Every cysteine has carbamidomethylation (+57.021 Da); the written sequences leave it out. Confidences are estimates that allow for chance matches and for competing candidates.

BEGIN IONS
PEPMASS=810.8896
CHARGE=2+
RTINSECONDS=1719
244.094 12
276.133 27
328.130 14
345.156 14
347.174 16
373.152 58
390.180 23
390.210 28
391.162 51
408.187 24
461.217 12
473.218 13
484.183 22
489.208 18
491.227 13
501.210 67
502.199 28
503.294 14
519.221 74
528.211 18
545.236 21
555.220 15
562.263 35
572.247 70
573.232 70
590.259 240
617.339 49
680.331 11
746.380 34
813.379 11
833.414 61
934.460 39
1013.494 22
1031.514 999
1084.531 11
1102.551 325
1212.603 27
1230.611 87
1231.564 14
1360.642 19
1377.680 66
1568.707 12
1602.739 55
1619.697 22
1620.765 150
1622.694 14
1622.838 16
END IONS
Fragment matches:
y3 390.210
y4 503.294
y5 617.339
y6 746.380
y7 833.414
y8 934.460
y9 1031.514
y10 1102.551
y11 1230.611
y12 1377.680
b2 244.094
b3 391.162
b4 519.221
b5 590.259
b11 1231.564
y11-H2O 1212.603
y12-NH3 1360.642
b3-H2O 373.152
b4-H2O 501.210
b4-NH3 502.199
b5-H2O 572.247
b5-NH3 573.232
a4 491.227
a5 562.263
precursor 1620.765
internal-FQ 276.133
internal-FQA 347.174
internal-NFQ 390.180
internal-NFQA 461.217
Suggested sequence: ENFQAPTSENIQSR (prob. 99%)
PTMs: none
Calculated mass: 1619.7540 Da
Precursor mass error: +6.6 ppm
Protein match: DUF4377 domain-containing protein (D1632_09285, A0A3M7LDV6)
Protein positions: 14-27
Organism: Chryseobacterium nematophagum

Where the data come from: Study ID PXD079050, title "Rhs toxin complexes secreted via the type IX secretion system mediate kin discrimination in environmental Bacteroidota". Material from Chryseobacterium nematophagum was analysed. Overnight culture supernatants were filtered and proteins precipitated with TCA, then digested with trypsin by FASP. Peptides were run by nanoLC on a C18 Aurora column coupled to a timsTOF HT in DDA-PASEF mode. Recorded for this sample: material: culture supernatant (secreted proteins); time: overnight culture; extract: TCA precipitation. Digestion protease: trypsin. The mass spectrometer was timsTOF HT.